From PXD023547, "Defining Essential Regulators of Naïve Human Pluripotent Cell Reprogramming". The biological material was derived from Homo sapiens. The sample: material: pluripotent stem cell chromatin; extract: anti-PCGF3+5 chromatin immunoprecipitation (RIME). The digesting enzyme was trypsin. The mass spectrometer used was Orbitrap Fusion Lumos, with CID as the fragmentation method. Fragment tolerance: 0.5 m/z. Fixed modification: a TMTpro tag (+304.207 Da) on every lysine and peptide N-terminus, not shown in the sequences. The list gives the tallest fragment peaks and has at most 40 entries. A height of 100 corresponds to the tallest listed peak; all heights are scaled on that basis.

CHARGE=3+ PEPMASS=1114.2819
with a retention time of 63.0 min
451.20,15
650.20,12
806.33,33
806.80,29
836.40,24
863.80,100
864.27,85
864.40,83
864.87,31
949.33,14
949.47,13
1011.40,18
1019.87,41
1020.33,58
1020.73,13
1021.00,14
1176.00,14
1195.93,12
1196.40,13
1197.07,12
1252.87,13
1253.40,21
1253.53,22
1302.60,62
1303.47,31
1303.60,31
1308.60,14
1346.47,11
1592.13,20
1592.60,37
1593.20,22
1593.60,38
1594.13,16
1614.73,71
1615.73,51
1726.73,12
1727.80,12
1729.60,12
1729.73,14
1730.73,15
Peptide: NGFIQSLKDDPSQS(-h2o)ANVLGEAQK - 30%; else NGFIQSLKDDPS(-h2o)QSANVLGEAQK - 5%
Positional isomers that this scan does not fully resolve.
Measured neutral mass: 3339.824 Da
Peak labels (first sequence): {"y1": 451.20, "y3": 650.20, "b9^2+": 806.33, "y5": 836.40, "b10^2+": 863.80, "b5": 864.40, "y6": 949.33, "b13-NH3^2+ or b13-H2O^2+": 1011.40, "b13^2+": 1020.33, "y17^2+": 1195.93, "b17^2+": 1196.40, "b18^2+": 1253.53, "y10": 1302.60, "y10 isotope": 1303.47, "b20^2+": 1346.47, "y13": 1614.73, "y13 isotope": 1615.73, "b10": 1726.73, "b10 isotope": 1727.80, "y14": 1729.73, "y14 isotope": 1730.73}